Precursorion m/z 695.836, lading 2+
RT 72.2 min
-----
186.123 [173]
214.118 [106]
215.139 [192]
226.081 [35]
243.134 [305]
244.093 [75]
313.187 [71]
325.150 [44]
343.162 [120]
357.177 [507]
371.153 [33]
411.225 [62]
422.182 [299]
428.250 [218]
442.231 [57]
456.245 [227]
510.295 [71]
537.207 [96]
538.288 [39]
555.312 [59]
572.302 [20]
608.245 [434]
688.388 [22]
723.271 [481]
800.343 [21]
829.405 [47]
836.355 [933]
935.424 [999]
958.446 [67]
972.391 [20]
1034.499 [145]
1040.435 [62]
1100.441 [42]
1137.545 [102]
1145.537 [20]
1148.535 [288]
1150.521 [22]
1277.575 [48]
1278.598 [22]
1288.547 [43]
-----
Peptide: IENVVLDAN[Deamidated]C[Carbamidomethyl]SR
P(correct): 99%
PTMs: deamidation on N9 and carbamidomethylation on C10
Calculated mass: 1389.6558 Da
Explained intensity: 90%
Species: Homo sapiens
Neutral mass: 1389.657 Da
Labelled peaks: 186.123 int. NV-CO, 214.118 int. NV, 215.139 a2, 226.081 int. EN-H2O, 243.134 b2, 244.093 int. EN, 313.187 int. NVV, 325.150 int. ENV-H2O, 343.162 int. ENV, 357.177 b3, 422.182 y3, 428.250 a4, 442.231 int. ENVV, 456.245 b4, 537.207 y4, 538.288 b5-NH3, 555.312 b5, 608.245 y5, 723.271 y6, 836.355 y7, 935.424 y8, 1034.499 y9, 1148.535 y10, 1277.575 y11

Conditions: Source species: Homo sapiens. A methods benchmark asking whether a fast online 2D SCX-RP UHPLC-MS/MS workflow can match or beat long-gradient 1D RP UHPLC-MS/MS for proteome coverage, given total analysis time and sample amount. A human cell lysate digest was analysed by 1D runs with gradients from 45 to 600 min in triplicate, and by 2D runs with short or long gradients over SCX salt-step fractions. Sample conditions: run type: fraction series; material: cell lysate tryptic digest; method: 2D SCX-RP UHPLC-MS/MS, long gradients; fraction: SCX 10 mM salt step. The digesting enzyme was trypsin. Fragmentation type: HCD.